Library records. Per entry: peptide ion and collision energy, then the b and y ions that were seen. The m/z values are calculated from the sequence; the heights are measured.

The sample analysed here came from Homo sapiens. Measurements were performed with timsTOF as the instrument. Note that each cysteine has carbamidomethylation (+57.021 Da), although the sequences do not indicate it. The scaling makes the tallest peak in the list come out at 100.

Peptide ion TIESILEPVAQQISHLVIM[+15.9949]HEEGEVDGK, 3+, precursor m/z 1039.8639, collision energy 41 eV
344.182/64 b3
431.214/80 b4
544.298/91 b5
604.294/32 y6
657.382/54 b6
786.424/36 b7
982.546/29 b9
999.438/57 y9
1128.606/73 b20 2+
1166.584/52 y21 2+
1287.647/29 y23 2+
1344.189/64 y24 2+
1387.705/100 y25 2+
1452.226/59 y26 2+

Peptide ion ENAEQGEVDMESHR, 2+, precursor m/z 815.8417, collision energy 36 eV
312.178/53 y2
315.130/42 b3
399.210/53 y3
444.173/100 b4
528.253/65 y4
572.231/53 b5
659.293/53 y5
758.295/29 b7
774.320/72 y6
857.364/21 b8
873.388/99 y7
972.391/24 b9
1002.431/36 y8
1059.452/75 y9
1103.431/30 b10
1187.511/52 y10
1232.474/27 b11
1316.554/24 y11

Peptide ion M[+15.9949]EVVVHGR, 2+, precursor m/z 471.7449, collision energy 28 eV
232.140/52 y2
277.085/51 b2
369.199/48 y3
376.154/100 b3
468.268/34 y4
475.222/32 b4
567.336/87 y5
574.291/34 b5
666.405/58 y6
711.349/44 b6
795.447/92 y7

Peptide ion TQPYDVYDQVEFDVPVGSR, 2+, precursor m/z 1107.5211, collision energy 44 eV
230.114/27 b2
262.151/23 y2
319.172/54 y3
327.166/19 b3
418.241/12 y4
490.230/19 b4
515.294/100 y5
605.257/26 b5
614.362/10 y6
704.325/16 b6
729.389/27 y7
867.388/13 b7
876.457/25 y8
982.415/10 b8
1005.500/10 y9
1104.568/9 y10
1110.474/18 b9
1209.542/14 b10
1232.627/13 y11
1338.585/12 b11
1347.654/11 y12
1485.653/21 b12
1510.717/7 y13
1600.680/10 b13
1609.786/12 y14
1699.749/12 b14

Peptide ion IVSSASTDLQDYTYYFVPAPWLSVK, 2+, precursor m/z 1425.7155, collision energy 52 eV
333.213/60 y3
646.341/33 b7
729.429/59 y6
761.368/33 b8
800.466/57 y7
874.452/44 b9
897.519/100 y8
996.588/44 y9
1002.510/39 b10
1117.537/34 b11
1280.600/38 b12
1306.719/41 y11
1469.783/39 y12
1544.712/64 b14